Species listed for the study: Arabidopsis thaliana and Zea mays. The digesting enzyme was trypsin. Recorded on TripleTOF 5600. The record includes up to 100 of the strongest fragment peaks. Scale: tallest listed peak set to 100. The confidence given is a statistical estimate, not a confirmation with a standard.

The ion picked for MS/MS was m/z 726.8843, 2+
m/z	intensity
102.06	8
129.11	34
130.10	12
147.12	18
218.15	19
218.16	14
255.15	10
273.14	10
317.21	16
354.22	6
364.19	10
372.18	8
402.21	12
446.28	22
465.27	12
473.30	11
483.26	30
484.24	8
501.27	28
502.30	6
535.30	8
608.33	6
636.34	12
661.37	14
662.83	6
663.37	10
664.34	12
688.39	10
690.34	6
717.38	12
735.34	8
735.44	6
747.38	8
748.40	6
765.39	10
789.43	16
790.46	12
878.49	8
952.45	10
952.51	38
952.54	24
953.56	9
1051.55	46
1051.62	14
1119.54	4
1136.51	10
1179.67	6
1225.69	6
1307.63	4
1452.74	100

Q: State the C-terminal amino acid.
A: Lysine (K)

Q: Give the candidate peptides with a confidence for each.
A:
1. (+42.01)-SGSKVYTLEEVAK | 99%

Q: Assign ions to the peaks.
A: 147.12 (y1), 218.15 (y2), 317.21 (y3), 364.19 (int VYT), 372.18 (int LEE), 402.21 (b4), 446.28 (y4), 483.26 (b5-H2O), 484.24 (b5-NH3), 501.27 (b5), 636.34 (a6), 664.34 (b6), 688.39 (y6), 747.38 (b7-H2O), 765.39 (b7), 789.43 (y7), 878.49 (b8), 952.51 (y8), 1051.55 (y9), 1119.54 (b10-NH3), 1136.51 (b10), 1179.67 (y10)